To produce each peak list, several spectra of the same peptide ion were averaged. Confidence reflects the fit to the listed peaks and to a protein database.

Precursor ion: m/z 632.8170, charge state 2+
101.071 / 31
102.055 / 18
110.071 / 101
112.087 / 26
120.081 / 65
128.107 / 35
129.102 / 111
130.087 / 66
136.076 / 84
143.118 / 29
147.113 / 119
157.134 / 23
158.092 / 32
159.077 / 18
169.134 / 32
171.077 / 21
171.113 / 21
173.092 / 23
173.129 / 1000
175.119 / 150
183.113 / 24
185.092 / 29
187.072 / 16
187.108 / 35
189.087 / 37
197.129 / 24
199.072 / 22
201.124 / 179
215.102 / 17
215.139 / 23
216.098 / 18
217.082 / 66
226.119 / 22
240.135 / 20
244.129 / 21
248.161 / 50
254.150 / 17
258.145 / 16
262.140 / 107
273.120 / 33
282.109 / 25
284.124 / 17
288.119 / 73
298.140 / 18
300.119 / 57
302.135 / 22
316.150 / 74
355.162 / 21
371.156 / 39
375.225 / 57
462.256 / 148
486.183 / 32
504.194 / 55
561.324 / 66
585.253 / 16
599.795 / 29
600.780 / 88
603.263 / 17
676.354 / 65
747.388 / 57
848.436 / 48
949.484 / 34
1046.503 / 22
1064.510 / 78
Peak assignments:
y1 +K	147.11
y2 +D	262.14
y3 +L	375.23
y4 +S	462.26
y5 +V	561.32
y6 +D	676.35
y7 +A	747.39
y8 +T	848.44
y9 +T	949.48
y10 +D	1064.51
b2 +SI	201.12
b3 +D	316.15
y1-H2O	129.10
y1-NH3	130.09
y2-H2O	244.13
y10-H2O	1046.50
b2-H2O	183.11
b3-H2O	298.14
a2	173.13
internal AD-CO	159.08
internal TA	173.09
internal AD	187.07
internal VS	187.11
internal DT-CO	189.09
internal DT-H2O	199.07
internal DV	215.10
internal DT	217.08
internal DVS-H2O	284.12
internal TAD	288.12
internal DVS	302.14
Suggested sequence: SIDTTADVSLDK
Match confidence: 99%
PTMs: none
Chemical formula: C52H89N13O23
Monoisotopic mass: 1263.6194 Da
Intensity explained: 67%
Backbone bonds with an ion: 10 of 11
Organism: Escherichia coli
Residues whose order the peaks leave open: S1-I2

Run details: Sampled organism(s): Escherichia coli. Fragmentation = HCD.